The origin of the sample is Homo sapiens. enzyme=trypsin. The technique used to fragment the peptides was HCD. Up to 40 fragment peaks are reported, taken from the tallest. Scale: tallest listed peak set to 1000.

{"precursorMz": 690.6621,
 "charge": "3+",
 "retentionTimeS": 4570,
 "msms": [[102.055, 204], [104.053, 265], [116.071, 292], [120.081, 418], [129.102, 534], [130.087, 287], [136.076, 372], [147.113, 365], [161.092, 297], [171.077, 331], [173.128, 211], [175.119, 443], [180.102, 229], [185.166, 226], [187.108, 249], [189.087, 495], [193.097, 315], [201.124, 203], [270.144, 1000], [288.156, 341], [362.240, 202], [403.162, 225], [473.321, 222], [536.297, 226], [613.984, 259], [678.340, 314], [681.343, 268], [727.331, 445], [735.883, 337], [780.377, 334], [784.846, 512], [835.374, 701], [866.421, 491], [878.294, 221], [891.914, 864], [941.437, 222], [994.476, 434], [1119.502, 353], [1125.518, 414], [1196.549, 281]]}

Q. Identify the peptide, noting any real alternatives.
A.
  STVLTN[Deamidated]GEAAMQSSNSESKK: 99%

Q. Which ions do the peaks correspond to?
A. [(147.113, "y1"), (362.240, "y3"), (866.421, "y8"), (994.476, "y9"), (1125.518, "y10"), (1196.549, "y11"), (727.331, "y14(2+)"), (784.846, "y15(2+)"), (835.374, "y16(2+)"), (891.914, "y17(2+)"), (941.437, "y18(2+)"), (189.087, "b2"), (288.156, "b3"), (129.102, "y1-18"), (130.087, "y1-17"), (171.077, "b2-18"), (270.144, "b3-18"), (161.092, "a2"), (173.128, "TV-28 internal"), (201.124, "TV internal"), (403.162, "EAAM internal"), (102.055, "immonium E"), (104.053, "immonium M")]

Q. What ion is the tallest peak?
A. mz=270.144; ion=b3-18; description=the first 3 residues (STV), charge 1+ after loss of water